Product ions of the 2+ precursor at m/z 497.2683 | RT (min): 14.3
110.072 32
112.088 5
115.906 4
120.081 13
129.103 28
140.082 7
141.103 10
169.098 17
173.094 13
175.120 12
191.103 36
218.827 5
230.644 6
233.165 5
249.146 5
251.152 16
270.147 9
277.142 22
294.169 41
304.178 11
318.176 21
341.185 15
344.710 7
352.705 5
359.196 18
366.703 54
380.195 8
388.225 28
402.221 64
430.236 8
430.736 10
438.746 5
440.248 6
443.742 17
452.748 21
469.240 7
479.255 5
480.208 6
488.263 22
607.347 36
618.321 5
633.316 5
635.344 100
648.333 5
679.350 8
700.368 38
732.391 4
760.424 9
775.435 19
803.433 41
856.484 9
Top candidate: HRPPFPATA
Match confidence: confident, 99%
Mods: none
Cleavages seen: 5 of 8
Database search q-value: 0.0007
Precursor neutral mass: 992.522 Da
Cleavage: one end was not made by the enzyme
Stretches of unproven order: H1-R2, P3-F5
Matched peaks: 110.072 imm(H), 112.088 imm(R-NH3), 120.081 imm(F), 141.103 internal-PA-CO, 169.098 internal-PA, 173.094 y2-H2O, 191.103 y2, 270.147 internal-PAT, 277.142 b2-NH3, 294.169 b2, 318.176 b5++, 341.185 y4-H2O, 359.196 y4, 366.703 b6++, 402.221 b7++, 443.742 b8-H2O++, 452.748 b8++, 607.347 a5, 618.321 b5-NH3, 635.344 b5, 700.368 y7, 732.391 b6, 775.435 a7, 803.433 b7

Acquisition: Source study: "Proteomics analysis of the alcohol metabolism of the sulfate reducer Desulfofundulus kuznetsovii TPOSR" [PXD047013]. Source species: Desulfofundulus sp. TPOSR. Experimental condition: strain: TPOSR (DSM 110707); genome: GCF_011393055.1; material: cells; treatment: lactate (20 mM) as electron donor; time: mid-exponential phase. The digestion used trypsin. Instrument = Orbitrap Exploris 480; fragmentation = HCD.